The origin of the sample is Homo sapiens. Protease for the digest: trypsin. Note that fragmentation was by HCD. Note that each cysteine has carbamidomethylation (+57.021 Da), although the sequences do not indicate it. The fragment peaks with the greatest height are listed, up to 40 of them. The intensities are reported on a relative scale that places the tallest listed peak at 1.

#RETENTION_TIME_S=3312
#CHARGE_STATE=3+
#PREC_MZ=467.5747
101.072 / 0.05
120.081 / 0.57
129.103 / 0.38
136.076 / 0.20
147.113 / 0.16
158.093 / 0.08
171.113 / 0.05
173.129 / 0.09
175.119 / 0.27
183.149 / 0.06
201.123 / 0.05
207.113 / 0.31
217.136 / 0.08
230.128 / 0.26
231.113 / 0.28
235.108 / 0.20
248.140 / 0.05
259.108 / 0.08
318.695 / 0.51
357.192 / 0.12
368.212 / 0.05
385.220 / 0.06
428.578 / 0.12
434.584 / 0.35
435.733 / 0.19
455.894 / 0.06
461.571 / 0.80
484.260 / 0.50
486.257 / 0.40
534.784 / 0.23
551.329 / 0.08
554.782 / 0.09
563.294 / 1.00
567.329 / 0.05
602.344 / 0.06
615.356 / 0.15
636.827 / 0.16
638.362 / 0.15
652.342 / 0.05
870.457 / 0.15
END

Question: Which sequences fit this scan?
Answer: QFGPYRLNYSR
How sure: 99%
Alternatives: none in contention

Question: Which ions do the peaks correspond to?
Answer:
| m/z | ion |
|---|---|
| 101.072 | a1+ |
| 120.081 | immonium F |
| 136.076 | immonium Y |
| 158.093 | y1-NH3+ |
| 175.119 | y1+ |
| 248.140 | a2+ |
| 259.108 | b2-NH3+ |
| 461.571 | prec-H2O+++ |
| 486.257 | y7++ |
| 534.784 | y8++ |
| 554.782 | y9-NH3++ |
| 563.294 | y9++ |
| 636.827 | y10++ |
| 652.342 | y5+ |

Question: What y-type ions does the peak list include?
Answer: y1, y5, y7, y8, y9 and y10.

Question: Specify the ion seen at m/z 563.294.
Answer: Peak at m/z 563.294, assigned y9++: the last 9 residues (GPYRLNYSR), charge 2+.

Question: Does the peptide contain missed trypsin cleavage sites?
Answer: The chain stayed uncut after R6, which makes 1.

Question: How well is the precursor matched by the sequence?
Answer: We calculate m/z 467.5738, so the error is +1.8 ppm.